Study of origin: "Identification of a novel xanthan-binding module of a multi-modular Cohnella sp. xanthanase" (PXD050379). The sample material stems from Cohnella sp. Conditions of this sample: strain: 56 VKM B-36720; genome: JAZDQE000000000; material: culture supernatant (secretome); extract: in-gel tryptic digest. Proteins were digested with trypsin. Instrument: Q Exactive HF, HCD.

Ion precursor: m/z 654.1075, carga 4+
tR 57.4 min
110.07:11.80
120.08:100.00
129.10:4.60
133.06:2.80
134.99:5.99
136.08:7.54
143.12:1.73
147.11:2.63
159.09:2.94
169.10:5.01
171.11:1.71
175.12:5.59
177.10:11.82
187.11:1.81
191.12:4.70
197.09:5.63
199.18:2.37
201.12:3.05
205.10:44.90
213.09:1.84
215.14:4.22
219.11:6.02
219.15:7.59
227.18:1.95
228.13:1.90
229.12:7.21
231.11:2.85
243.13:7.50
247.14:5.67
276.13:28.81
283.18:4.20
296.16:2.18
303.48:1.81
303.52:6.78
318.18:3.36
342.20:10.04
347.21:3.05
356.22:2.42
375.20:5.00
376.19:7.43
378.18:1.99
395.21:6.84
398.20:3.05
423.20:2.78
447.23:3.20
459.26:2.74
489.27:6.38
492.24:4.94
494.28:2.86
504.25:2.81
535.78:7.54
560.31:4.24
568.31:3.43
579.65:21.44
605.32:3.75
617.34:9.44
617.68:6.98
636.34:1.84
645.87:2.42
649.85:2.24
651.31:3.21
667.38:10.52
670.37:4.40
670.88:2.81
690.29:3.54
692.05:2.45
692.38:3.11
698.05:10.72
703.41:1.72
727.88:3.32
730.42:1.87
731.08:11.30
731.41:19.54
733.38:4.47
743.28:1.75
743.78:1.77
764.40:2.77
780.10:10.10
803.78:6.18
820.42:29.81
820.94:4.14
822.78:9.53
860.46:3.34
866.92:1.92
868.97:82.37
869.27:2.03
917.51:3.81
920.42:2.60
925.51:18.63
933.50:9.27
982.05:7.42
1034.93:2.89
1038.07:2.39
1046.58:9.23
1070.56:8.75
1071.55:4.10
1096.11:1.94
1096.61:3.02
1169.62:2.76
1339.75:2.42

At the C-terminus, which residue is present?
That is arginine (R).

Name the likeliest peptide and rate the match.
FGAFVEILPGKDGLVHISQLSTER
Assignment confidence: near certain

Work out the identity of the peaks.
imm F = 120.08; y16++ = 868.97; b2+ = 205.10; y7+ = 820.42; b3+ = 276.13; y16+++ = 579.65; y20+++ M+1 = 731.41; y17++ = 925.51; a2+ = 177.10; imm H = 110.07; y20+++ = 731.08; y19+++ = 698.05; y21+++ = 780.10; VEI internal = 342.20; y23+++ = 822.78; y17+++ = 617.34; y8+ = 933.50; y19++ = 1046.58; y9+ = 1070.56; FV-CO internal = 219.15; y9++ = 535.78; EI internal = 243.13; FVE internal = 376.19; y18++ = 982.05; VE internal = 229.12; a4+ = 395.21; FVEI internal = 489.27; y22+++ = 803.78; AF internal = 219.11; FV internal = 247.14; y1+ = 175.12; GAFV internal = 375.20; y4+ = 492.24; AF-CO internal = 191.12; y6+ = 733.38; y12++ = 670.37; EI-CO internal = 215.14; PGK internal = 283.18; y5+ = 605.32; PGKDGL internal = 568.31; AFV internal = 318.18; y16-NH3++ = 860.46; y13++ = 727.88; b6+ = 651.31; AFVE internal = 447.23; PGKD internal = 398.20; IS internal = 201.12; y20++ M+1 = 1096.61; b4+ = 423.20; b7+ = 764.40; y10+ = 1169.62; y12+ = 1339.75; EIL internal = 356.22; y19-NH3++ = 1038.07; IL-CO internal = 199.18; parent-NH3++++ = 649.85; IL internal = 227.18; y20++ = 1096.11; GL-CO internal = 143.12; GL internal = 171.11

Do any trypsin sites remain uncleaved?
Count: 1. Location: after K11.

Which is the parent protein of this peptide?
Polyribonucleotide nucleotidyltransferase (pnp, A0ABT6TIN8, Cohnella hashimotonis), residues 634 to 657.

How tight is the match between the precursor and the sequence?
The computed m/z is 654.1063; the error is therefore +1.8 ppm.

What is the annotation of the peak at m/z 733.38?
m/z 733.38 corresponds to y6+, i.e. the last 6 residues (QLSTER), charge 1+.